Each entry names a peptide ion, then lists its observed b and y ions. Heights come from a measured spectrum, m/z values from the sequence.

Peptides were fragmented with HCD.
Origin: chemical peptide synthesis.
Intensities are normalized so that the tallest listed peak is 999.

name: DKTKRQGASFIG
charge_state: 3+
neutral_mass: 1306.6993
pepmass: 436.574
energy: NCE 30
msms:
  173.092: 5  # b3²⁺
  189.123: 61  # y2
  244.129: 47  # b2
  345.177: 16  # b3
  407.730: 5  # b7²⁺
  443.249: 40  # b8²⁺
  482.272: 4  # y9²⁺
  486.765: 164  # b9²⁺
  560.299: 999  # b10²⁺
  616.841: 44  # b11²⁺
  629.373: 4  # b5
  757.432: 7  # b6
  814.453: 4  # b7
  885.490: 20  # b8
  972.522: 14  # b9
  1119.591: 9  # b10

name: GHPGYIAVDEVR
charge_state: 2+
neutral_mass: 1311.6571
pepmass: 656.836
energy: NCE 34
msms:
  175.119: 62  # y1
  195.088: 999  # b2
  274.187: 136  # y2
  292.140: 13  # b3
  349.162: 22  # b4
  398.211: 11  # b8²⁺
  403.230: 201  # y3
  512.225: 21  # b5
  518.257: 46  # y4
  559.796: 89  # y10²⁺
  617.325: 72  # y5
  625.309: 11  # b6
  628.325: 4  # y11²⁺
  688.362: 213  # y6
  696.346: 6  # b7
  795.415: 4  # b8
  801.446: 124  # y7
  910.442: 5  # b9
  964.510: 77  # y8
  1021.531: 162  # y9
  1039.484: 7  # b10
  1118.584: 966  # y10

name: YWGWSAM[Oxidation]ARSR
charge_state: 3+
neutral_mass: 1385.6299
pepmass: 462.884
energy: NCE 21
msms:
  175.119: 1  # y1
  350.150: 123  # b2
  354.185: 7  # y6²⁺
  397.701: 46  # y7²⁺
  407.171: 14  # b3
  490.740: 54  # y8²⁺
  519.251: 999  # y9²⁺
  612.291: 165  # y10²⁺

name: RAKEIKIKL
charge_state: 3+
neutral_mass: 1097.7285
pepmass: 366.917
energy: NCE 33
msms:
  132.102: 628  # y1
  178.624: 17  # b3²⁺
  228.146: 386  # b2
  243.145: 296  # b4²⁺
  260.197: 687  # y2
  299.687: 43  # b5²⁺
  307.734: 79  # y5²⁺
  356.240: 603  # b3
  363.735: 419  # b6²⁺
  373.281: 219  # y3
  420.277: 380  # b7²⁺
  485.283: 999  # b4
  501.376: 377  # y4
  598.367: 391  # b5
  614.460: 46  # y5
  726.462: 592  # b6
  839.546: 144  # b7

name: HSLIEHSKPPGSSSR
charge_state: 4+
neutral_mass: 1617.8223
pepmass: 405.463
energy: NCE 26
msms:
  175.095: 9  # y3²⁺
  175.119: 68  # y1
  218.611: 15  # y4²⁺
  225.098: 336  # b2
  262.151: 76  # y2
  295.648: 101  # y6²⁺
  338.182: 320  # b3
  343.854: 235  # b9³⁺
  344.175: 999  # y7²⁺
  347.181: 614  # y10³⁺
  349.183: 253  # y3
  359.188: 245  # b6²⁺
  376.205: 95  # b10³⁺
  390.195: 86  # y11³⁺
  395.212: 120  # b11³⁺
  402.704: 112  # b7²⁺
  408.222: 89  # y8²⁺
  424.223: 42  # b12³⁺
  427.890: 83  # y12³⁺
  436.215: 370  # y4
  451.266: 410  # b4
  451.738: 253  # y9²⁺
  465.584: 98  # y13³⁺
  466.751: 219  # b8²⁺
  482.244: 51  # b14³⁺
  493.237: 568  # y5
  494.595: 438  # y14³⁺
  515.277: 113  # b9²⁺
  520.268: 537  # y10²⁺
  580.309: 410  # b5
  584.789: 141  # y11²⁺
  590.289: 474  # y6
  641.331: 113  # y12²⁺
  687.342: 541  # y7
  717.368: 15  # b6
  804.400: 27  # b7
  815.437: 45  # y8
  902.469: 58  # y9